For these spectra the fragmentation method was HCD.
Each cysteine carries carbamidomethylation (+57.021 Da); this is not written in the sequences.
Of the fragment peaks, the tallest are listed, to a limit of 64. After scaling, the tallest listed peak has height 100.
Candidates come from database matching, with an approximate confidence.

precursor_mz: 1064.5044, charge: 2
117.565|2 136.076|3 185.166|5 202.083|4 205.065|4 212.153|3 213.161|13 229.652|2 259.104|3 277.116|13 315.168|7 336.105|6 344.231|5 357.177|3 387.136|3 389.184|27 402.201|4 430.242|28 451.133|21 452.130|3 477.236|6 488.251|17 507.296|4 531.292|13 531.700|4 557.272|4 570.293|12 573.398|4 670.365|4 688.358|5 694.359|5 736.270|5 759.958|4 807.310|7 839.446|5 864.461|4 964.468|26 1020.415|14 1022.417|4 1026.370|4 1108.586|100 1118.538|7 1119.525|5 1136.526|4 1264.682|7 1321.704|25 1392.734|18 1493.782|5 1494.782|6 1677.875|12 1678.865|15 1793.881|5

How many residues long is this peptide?
Length: 21 residues.

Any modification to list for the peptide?
Yes, as follows: oxidation on M1.

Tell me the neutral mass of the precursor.
With 1.00728 as the proton mass, (m/z − 1.00728) × 2 = 2126.994 Da.

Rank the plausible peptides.
1. M(ox)GMDPSTAGGVPFGLYTPASR	90%
2. MGM(ox)DPSTAGGVPFGLYTPASR	10%
The site of the modification is ambiguous.

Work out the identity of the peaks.
136.076: immonium Y | 205.065: b2 | 336.105: b3 | 357.177: internal PSTA | 387.136: b4-64 | 430.242: y4 | 451.133: b4 | 531.292: y5 | 688.358: y14-17^2+ | 694.359: y6 | 736.270: b7 | 807.310: b8 | 839.446: y17^2+ | 864.461: y8 | 1020.415: b11 | 1108.586: y10 | 1264.682: y12 | 1321.704: y13 | 1392.734: y14 | 1493.782: y15 | 1494.782: y15 M+1 | 1677.875: y17 | 1678.865: y17 M+1

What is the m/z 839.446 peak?
m/z 839.446, ion y17^2+, the last 17 residues (PSTAGGVPFGLYTPASR), charge 2+.

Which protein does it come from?
E3 ubiquitin-protein ligase ZNRF1 (ZNRF1, Q8ND25), residues 57 to 77.